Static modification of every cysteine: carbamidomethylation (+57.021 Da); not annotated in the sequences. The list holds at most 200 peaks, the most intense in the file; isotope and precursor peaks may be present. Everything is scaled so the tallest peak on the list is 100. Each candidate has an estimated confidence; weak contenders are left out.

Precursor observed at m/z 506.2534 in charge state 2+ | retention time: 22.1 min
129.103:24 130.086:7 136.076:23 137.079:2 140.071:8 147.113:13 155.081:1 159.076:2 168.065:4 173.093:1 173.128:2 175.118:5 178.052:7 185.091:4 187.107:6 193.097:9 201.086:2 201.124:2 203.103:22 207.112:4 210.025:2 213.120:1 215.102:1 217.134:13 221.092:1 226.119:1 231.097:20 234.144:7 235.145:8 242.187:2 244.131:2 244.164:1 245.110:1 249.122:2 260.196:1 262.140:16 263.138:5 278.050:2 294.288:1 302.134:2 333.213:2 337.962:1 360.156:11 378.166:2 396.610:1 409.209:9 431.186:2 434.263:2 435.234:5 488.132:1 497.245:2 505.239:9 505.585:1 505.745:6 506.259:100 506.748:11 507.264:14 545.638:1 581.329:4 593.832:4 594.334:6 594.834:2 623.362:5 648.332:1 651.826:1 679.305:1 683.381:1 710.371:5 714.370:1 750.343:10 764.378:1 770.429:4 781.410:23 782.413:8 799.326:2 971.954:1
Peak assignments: 147.113 -> y1 +K, 234.144 -> y2 +S, 333.213 -> y3 +V, 434.263 -> y4 +T, 581.329 -> y5 +F, 710.371 -> y6 +E, 781.410 -> y7 +A, 231.097 -> b2 +TE, 302.134 -> b3 +A, 129.103 -> y1-18, 130.086 -> y1-17, 764.378 -> y7-17, 203.103 -> a2, 497.245 -> p-18^2, 360.156 -> internal EFT-18, 378.166 -> internal EFT, 782.413 -> y7 M+1
Best match: TEAEFTVSK [99%]
Calculated monoisotopic mass: 1010.4920 Da | Mass error: +0.2 ppm | Matched intensity: 31% | Bond coverage: 7 of 8 | From protein: Probable succinyl-CoA:3-ketoacid coenzyme A transferase, mitochondrial (oxct1, Q54JD9) | Observed mass: 1010.492 Da | Order taken from the database: T1-E2

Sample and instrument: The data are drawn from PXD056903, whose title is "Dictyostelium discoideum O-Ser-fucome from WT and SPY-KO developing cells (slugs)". Biological source: Dictyostelium discoideum. Recorded for this sample: strain: AX3; genotype: wild type; treatment: immunoprecipitation with anti-O-Ser-fucose antibody; extract: anti-FOS immunoprecipitate. Digestion of the proteins employed trypsin. Fragment spectra were generated by HCD and measured on Q Exactive Plus.